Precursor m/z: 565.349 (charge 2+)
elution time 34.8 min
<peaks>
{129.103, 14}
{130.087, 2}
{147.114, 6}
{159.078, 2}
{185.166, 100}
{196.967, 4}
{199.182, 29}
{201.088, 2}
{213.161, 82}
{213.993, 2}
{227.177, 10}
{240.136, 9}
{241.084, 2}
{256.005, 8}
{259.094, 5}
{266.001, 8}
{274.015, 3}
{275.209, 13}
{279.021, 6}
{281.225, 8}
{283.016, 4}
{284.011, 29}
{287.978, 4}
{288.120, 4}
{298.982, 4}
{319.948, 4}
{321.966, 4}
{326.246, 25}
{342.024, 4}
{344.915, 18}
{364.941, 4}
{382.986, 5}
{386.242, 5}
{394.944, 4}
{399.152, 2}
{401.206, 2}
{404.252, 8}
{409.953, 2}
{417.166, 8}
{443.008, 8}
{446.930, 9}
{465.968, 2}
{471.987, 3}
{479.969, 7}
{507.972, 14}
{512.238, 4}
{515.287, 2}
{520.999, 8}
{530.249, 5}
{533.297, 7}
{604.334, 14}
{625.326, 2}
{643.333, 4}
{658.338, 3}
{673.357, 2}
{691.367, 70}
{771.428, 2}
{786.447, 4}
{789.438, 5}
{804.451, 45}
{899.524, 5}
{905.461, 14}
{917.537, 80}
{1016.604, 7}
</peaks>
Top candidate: IVLLSAEEKK (near certain, 99%)
PTMs: none | Calculated monoisotopic mass: 1128.6754 Da | Cleavages seen: 9 of 9 | Organism: Homo sapiens
Peaks accounted for:
<peaks>
{129.103, 14} [y1-H2O+]
{130.087, 2} [y1-NH3+]
{147.114, 6} [y1+]
{159.078, 2} [SA internal]
{185.166, 100} [a2+]
{196.967, 4} [none]
{199.182, 29} [LL-CO internal]
{201.088, 2} [AE internal]
{213.161, 82} [b2+]
{213.993, 2} [none]
{227.177, 10} [LL internal]
{240.136, 9} [none]
{241.084, 2} [EE-H2O internal]
{256.005, 8} [none]
{259.094, 5} [EE internal]
{266.001, 8} [none]
{274.015, 3} [none]
{275.209, 13} [y2+]
{279.021, 6} [none]
{281.225, 8} [none]
{283.016, 4} [none]
{284.011, 29} [none]
{287.978, 4} [none]
{288.120, 4} [SAE internal]
{298.982, 4} [none]
{319.948, 4} [none]
{321.966, 4} [none]
{326.246, 25} [b3+]
{342.024, 4} [none]
{344.915, 18} [none]
{364.941, 4} [none]
{382.986, 5} [none]
{386.242, 5} [y3-H2O+]
{394.944, 4} [none]
{399.152, 2} [none]
{401.206, 2} [LSAE internal]
{404.252, 8} [y3+]
{409.953, 2} [none]
{417.166, 8} [SAEE internal]
{443.008, 8} [none]
{446.930, 9} [none]
{465.968, 2} [none]
{471.987, 3} [none]
{479.969, 7} [none]
{507.972, 14} [none]
{512.238, 4} [none]
{515.287, 2} [y4-H2O+]
{520.999, 8} [none]
{530.249, 5} [none]
{533.297, 7} [y4+]
{604.334, 14} [y5+]
{625.326, 2} [none]
{643.333, 4} [none]
{658.338, 3} [none]
{673.357, 2} [y6-H2O+]
{691.367, 70} [y6+]
{771.428, 2} [none]
{786.447, 4} [y7-H2O+]
{789.438, 5} [none]
{804.451, 45} [y7+]
{899.524, 5} [y8-H2O+]
{905.461, 14} [none]
{917.537, 80} [y8+]
{1016.604, 7} [y9+]
</peaks>

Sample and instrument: The analysed material came from Homo sapiens. The method of fragmentation was HCD.